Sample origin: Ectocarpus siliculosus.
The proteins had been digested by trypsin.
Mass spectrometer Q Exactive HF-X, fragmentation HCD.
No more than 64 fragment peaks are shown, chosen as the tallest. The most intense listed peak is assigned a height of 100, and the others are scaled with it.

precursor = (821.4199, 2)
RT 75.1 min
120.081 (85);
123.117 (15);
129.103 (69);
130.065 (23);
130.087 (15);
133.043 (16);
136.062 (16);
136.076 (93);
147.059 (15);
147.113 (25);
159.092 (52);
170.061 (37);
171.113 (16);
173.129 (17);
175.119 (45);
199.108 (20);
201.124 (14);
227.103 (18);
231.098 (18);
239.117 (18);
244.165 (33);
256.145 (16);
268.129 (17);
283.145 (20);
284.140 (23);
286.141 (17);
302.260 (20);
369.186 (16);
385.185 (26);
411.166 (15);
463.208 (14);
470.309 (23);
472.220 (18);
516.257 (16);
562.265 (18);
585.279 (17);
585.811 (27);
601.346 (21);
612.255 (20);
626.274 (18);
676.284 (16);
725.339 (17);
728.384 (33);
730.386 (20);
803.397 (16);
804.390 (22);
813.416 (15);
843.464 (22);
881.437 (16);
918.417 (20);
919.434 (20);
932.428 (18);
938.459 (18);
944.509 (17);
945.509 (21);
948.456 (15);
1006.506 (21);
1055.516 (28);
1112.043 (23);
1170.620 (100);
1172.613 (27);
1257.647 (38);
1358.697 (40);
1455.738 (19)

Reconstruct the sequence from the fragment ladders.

For the precursor at m/z 821.4199 in charge state 2+, the neutral mass is 1640.825 Da.

y series, C-terminal end first, starting from the mass of water plus a proton (19.018):
y1 175.119: +156.101 = R
y(n) 470.309: +295.190 = a gap of unknown composition
y(n) 601.346: +131.037 = M
y(n) 730.386: +129.040 = E
y(n) 843.464: +113.078 = L/I
y(n) 944.509: +101.045 = T
y(n) 1170.620: +226.111 = maybe E + P; order not shown
y(n) 1257.647: +87.027 = S
y(n) 1358.697: +101.050 = T
y(n) 1455.738: +97.041 = P
Last y ion to whole peptide (MH+): 186.09 = W

b-ion series, N-terminus onward, starting at 1.007 (a proton):
b2 284.140: +283.133 = maybe P + W; order not shown
b3 385.185: +101.045 = T
b4 472.220: +87.035 = S

The steps fix WPTS<226.111>TLEM<295.190>R, where a mass stands for residues that they leave open. L is written for L/I.

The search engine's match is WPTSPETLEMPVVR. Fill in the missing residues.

226.111: PE, 226.095 by calculation
295.190: PVV, 295.190 by calculation
Calculated mass 1640.823 Da; observed 1640.825 Da.

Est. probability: 99%
Ion assignments:
159.092  imm W
175.119  y1+
256.145  a2+
268.129  int PTS-H2O
284.140  b2+
286.141  int PTS
385.185  b3+
470.309  y4+
472.220  b4+
585.811  y10++
601.346  y5+
728.384  y13++
730.386  y6+
843.464  y7+
944.509  y8+
1170.620  y10+
1257.647  y11+
1358.697  y12+
1455.738  y13+